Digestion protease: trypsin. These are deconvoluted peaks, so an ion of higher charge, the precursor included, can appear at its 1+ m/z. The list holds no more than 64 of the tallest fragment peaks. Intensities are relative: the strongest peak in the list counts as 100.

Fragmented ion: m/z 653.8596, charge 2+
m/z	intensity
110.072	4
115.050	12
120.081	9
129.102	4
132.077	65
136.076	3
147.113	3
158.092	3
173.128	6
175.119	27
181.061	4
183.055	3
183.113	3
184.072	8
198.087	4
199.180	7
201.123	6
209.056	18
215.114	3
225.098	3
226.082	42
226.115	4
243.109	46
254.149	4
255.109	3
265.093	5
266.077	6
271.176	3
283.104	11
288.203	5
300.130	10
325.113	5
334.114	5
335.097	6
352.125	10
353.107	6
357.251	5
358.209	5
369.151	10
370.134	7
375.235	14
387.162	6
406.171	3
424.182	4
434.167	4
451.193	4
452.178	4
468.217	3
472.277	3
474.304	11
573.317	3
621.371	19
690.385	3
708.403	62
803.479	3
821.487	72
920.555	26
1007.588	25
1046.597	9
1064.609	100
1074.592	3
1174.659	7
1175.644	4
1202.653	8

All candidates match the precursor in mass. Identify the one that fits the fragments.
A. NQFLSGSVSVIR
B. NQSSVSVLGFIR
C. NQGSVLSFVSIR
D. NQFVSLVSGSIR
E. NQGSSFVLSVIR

Answer: C
Totals of matched b and y ions: 5 for A, 4 for B, 13 for C, 5 for D and 9 for E.

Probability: 99%
Fragment annotation: y10 (1064.609); y7 (821.487); y6 (708.403); b2 (243.109); b2-NH3 (226.082); y1 (175.119); y8 (920.555); y9 (1007.588); y5 (621.371); y3 (375.235); b3-NH3 (283.104); y4 (474.304); b3 (300.130); b4-H2O (369.151); immonium F (120.081); y10-H2O (1046.597); b4-NH3 (370.134); y11-H2O (1174.659); int(LS) (201.123); b4 (387.162); int(LS-CO) (173.128); y3-NH3 (358.209); y2 (288.203); y11-NH3 (1175.644); y1-NH3 (158.092); int(LS-H2O) (183.113); b5-H2O (468.217); y2-NH3 (271.176); a2 (215.114); b2-H2O (225.098); y7-H2O (803.479)